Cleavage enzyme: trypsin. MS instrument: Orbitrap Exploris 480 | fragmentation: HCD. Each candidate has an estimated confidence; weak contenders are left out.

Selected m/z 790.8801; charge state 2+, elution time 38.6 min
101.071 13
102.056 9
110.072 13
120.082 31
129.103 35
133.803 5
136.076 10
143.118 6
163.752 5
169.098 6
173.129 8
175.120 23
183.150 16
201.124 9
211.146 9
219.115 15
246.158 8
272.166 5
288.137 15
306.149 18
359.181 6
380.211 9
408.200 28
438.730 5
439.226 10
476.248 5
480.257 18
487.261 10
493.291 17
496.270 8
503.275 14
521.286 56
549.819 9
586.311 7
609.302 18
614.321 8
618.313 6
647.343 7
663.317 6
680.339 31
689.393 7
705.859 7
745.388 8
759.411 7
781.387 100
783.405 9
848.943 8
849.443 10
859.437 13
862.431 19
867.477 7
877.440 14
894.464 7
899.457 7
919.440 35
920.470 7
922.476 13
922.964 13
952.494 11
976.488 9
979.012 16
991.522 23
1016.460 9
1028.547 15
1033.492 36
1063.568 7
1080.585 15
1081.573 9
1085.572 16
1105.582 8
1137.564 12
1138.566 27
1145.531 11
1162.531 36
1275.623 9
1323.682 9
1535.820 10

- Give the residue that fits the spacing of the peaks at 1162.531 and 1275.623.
  Here the gap is 113.092, a match for leucine or isoleucine (L/I) with its residue mass of 113.084.

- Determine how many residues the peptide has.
  14 residues in total.

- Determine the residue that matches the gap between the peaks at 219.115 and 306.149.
  The gap equals 87.034 and corresponds to serine (S), which has a residue mass of 87.032.

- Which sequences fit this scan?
  FASIENGPFDAWAR, 99%

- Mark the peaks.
  175.12 (y1 +R), 246.16 (y2 +A), 503.28 (y4 +AW), 618.31 (y5 +D), 862.43 (y7 +PF), 919.44 (y8 +G), 1033.49 (y9 +N), 1162.53 (y10 +E), 1275.62 (y11 +I), 219.12 (b2 +FA), 306.15 (b3 +S), 1016.46 (y9-NH3), 288.14 (b3-H2O), 102.06 (E immonium), 120.08 (F immonium)
Likely also present: AAQHIPMQVNPATSHLFIVNPLTAESFAR, 4+, precursor 790.92. Ions: 408.20 (b4), 480.26 (y4), 521.29 (b5), 609.30 (y5), 680.34 (y6), 781.39 (y7), 877.44 (b8)